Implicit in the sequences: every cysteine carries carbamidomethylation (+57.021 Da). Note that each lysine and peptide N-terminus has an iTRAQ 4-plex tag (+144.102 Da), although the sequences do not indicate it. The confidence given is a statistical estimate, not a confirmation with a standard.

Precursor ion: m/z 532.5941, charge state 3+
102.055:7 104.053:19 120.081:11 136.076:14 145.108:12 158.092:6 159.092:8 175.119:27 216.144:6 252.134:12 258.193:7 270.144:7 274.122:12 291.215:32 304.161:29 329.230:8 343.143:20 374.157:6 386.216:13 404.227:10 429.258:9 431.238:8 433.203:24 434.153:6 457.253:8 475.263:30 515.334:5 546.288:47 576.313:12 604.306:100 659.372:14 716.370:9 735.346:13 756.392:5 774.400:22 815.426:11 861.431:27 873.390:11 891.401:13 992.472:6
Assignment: TGTAEMSS(fo)ILEER
Match probability: 0.85
Close rivals: something unlisted - 0.15
Chemical formula: C62[13C]3H110N17[15N]O26S
Theoretical neutral mass: 1594.7630 Da
Precursor error: -1.6 ppm
Matched intensity: 67%
Source protein: ATP synthase F(1) complex subunit alpha, mitochondrial (Atp5f1a, Q03265)
Location: 46-58
Neutral mass: 1594.760 Da
Order not shown by the fragments: T1-T3
Assigned peaks:
102.055: immonium E
104.053: immonium M
145.108: whole tag
158.092: y1-NH3
175.119: y1
304.161: y2
386.216: b3-H2O
404.227: b3
433.203: y3
457.253: b4-H2O
475.263: b4
546.288: y4
576.313: a5
604.306: b5
659.372: y5
735.346: b6
756.392: y6-H2O
774.400: y6
861.431: y7
992.472: y8

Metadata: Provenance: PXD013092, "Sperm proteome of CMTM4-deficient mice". Sample species: Mus musculus. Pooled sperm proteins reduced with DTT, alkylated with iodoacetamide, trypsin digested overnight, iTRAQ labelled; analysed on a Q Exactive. The sample: material: sperm; itraq mix: Cmtm4 knockout and wild type. The peptides come from proteins digested with trypsin. Measurements were performed with Q Exactive as the instrument.